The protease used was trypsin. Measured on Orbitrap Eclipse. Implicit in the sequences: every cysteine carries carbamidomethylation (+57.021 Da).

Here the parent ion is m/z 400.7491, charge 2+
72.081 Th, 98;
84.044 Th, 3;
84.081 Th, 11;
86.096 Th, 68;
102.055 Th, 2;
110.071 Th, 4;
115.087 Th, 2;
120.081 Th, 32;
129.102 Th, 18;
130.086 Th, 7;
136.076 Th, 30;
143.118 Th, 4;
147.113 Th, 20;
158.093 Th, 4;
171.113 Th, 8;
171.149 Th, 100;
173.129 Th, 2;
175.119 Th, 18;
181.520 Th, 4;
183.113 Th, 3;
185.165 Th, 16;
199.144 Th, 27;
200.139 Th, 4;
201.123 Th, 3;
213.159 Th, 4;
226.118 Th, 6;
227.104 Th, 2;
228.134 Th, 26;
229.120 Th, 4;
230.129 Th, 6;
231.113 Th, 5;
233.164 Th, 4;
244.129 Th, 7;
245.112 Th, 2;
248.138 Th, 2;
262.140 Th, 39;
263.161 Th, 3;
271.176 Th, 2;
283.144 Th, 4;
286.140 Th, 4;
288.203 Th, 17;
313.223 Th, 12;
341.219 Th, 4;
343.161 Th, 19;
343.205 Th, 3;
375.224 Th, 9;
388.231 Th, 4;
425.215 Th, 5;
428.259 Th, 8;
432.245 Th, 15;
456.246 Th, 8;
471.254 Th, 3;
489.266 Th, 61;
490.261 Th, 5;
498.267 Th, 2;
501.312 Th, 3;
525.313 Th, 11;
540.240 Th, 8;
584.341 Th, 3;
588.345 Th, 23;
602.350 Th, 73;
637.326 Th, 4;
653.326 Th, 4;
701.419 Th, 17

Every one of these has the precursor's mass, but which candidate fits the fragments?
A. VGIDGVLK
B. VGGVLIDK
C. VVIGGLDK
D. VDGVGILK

Answer: C
Looking at matched b and y ions, we get 2 for A, 4 for B, 8 for C and 2 for D.

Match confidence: 0.99
Annotation: a2+ (171.149), imm(V) (72.081), y6+ (602.350), imm(L/I) (86.096), y5+ (489.266), y2+ (262.140), b2+ (199.144), internal IGG (228.134), y1+ (147.113), internal GGLD (343.161), y1-H2O+ (129.102), y7+ (701.419), internal VI-CO (185.165), y4+ (432.245), imm(K-NH3) (84.081), y3+ (375.224), internal IG (171.113), y2-H2O+ (244.129), y1-NH3+ (130.086), internal IG-CO (143.118), internal VI (213.159), internal IGGL (341.219), internal GLD (286.140), internal LD (229.120), y6-H2O+ (584.341), internal LD-CO (201.123), y5-H2O+ (471.254), y2-NH3+ (245.112)